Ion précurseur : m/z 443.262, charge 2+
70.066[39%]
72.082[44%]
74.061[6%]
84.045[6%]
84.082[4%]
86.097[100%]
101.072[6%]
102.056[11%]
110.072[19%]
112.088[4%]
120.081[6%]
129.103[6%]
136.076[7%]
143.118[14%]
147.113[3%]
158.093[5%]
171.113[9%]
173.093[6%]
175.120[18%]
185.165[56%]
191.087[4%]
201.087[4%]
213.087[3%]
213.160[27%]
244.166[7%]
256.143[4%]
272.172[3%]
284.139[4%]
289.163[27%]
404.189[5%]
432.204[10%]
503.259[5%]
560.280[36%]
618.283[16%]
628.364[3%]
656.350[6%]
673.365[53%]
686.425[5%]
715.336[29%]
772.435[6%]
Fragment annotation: 86.097 (imm(L/I)); 185.165 (a(2)); 673.365 (y(7)); 72.082 (imm(V)); 560.280 (y(6)); 213.160 (b(2)); 289.163 (y(3)); 175.120 (y(1)); 143.118 (internal-IG-CO); 171.113 (internal-IG); 772.435 (y(8)); 158.093 (y(1)-NH3); 503.259 (y(5)); 404.189 (y(4)); 112.088 (imm(R-NH3))
ID: IVIGVDGGR
Certainty: 99%
Other contenders: none
PTMs: none
Formula: C38H68N12O12
Calculated monoisotopic mass: 884.5080 Da
Explained intensity: 65%
Cleavages seen: 7 of 8
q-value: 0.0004
Order not shown by the fragments: none

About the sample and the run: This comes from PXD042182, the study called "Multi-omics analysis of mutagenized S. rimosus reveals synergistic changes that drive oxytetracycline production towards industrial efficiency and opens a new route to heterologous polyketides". Biological source: Streptomyces rimosus subsp. rimosus. The sample was digested using trypsin. Measured on Q Exactive HF. Peaks come from MaxQuant's processed lists, in which most multiply charged fragments are given as 1+.